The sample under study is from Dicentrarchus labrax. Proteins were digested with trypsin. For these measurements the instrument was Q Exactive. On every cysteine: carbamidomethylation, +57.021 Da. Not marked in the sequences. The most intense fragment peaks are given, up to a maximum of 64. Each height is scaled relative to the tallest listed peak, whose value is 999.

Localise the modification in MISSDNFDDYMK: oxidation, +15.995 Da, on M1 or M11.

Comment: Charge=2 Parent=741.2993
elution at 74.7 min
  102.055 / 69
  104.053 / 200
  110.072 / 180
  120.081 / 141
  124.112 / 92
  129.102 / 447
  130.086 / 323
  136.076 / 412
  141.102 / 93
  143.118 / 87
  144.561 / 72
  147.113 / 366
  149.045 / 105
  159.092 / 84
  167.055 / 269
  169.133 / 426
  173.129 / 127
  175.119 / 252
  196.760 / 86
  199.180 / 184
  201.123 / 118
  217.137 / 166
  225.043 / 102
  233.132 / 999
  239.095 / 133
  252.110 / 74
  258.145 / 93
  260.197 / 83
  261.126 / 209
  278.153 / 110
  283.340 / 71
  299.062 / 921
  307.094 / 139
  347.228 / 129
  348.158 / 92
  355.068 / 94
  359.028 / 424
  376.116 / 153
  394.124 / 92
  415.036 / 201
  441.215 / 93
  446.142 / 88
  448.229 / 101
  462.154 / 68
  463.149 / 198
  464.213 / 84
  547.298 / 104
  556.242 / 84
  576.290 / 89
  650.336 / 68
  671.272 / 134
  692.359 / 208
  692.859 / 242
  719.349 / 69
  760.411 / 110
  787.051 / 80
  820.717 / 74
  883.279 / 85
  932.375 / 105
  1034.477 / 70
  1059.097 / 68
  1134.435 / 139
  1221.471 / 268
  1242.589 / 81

The modification resides on M1; written in full, M[Oxidation]ISSDNFDDYMK. Putting the modification on M1 matches b2+ at 261.126, y9+ at 1134.435 and y10+ at 1221.471; putting it on M11 does not.

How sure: 99%
Fragment ions: y1+ +K = 147.113, y2+ +M = 278.153, y3+ +Y = 441.215, y4+ +D = 556.242, y5+ +D = 671.272, y7+ +NF = 932.375, y9+ +SD = 1134.435, y10+ +S = 1221.471, b2+ +M[Oxidation]I = 261.126, b3+ +S = 348.158, y1-H2O+ = 129.102, y1-NH3+ = 130.086, a2+ = 233.132, internal DDY = 394.124, immonium M = 104.053, immonium F = 120.081, immonium Y = 136.076